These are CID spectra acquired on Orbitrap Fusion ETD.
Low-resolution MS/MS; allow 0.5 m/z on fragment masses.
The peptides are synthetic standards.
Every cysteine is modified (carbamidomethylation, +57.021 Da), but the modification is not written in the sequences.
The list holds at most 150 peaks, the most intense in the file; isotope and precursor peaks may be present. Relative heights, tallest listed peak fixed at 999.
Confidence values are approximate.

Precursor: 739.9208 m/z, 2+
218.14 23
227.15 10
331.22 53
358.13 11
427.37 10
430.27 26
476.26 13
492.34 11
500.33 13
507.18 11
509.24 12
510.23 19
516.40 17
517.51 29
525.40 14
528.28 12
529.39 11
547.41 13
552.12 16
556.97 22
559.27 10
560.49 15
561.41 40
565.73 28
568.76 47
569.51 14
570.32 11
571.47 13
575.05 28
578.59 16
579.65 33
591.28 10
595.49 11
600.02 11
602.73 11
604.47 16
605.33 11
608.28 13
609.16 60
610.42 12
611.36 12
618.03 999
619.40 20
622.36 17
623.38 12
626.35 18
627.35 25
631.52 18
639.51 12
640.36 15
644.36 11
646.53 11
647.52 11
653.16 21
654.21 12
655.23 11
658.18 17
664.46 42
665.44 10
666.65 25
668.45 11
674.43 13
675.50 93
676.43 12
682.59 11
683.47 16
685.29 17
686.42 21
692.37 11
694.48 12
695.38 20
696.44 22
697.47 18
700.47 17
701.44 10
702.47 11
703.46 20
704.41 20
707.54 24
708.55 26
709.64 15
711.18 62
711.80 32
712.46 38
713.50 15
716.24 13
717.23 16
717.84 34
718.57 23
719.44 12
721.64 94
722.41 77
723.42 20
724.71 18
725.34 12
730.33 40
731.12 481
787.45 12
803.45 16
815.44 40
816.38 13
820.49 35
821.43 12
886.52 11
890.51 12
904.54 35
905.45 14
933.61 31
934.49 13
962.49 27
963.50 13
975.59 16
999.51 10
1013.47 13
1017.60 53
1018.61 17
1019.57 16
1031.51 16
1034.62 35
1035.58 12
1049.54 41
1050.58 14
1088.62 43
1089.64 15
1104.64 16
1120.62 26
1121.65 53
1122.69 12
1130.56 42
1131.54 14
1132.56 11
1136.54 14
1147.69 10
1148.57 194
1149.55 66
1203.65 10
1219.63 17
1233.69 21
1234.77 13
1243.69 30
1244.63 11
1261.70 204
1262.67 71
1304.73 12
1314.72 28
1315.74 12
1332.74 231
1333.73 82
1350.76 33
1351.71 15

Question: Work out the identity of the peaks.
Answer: 218.14 y2, 331.22 y3, 430.27 y4, 664.46 y6, 820.49 y7, 933.61 y8, 1034.62 y9, 1121.65 y10, 561.41 y10^2, 618.03 y11^2, 675.50 y12^2, 815.44 b7, 962.49 b8, 1049.54 b9, 1148.57 b10, 1261.70 b11, 1332.74 b12, 1017.60 y9-17, 1130.56 b10-18, 1243.69 b11-18, 1314.72 b12-18, 1120.62 a10, 1233.69 a11, 731.12 parent-18^2, 665.44 y6 13C, 816.38 b7 13C, 821.43 y7 13C, 934.49 y8 13C, 963.50 b8 13C, 1018.61 y9-17 13C, 1035.58 y9 13C, 1050.58 b9 13C, 1122.69 y10 13C, 1149.55 b10 13C, 1262.67 b11 13C, 1333.73 b12 13C

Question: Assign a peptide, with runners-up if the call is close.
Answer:
  EDLSTLRFSVLAK	0.99

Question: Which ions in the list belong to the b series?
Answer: b7, b8, b9, b10, b11 and b12.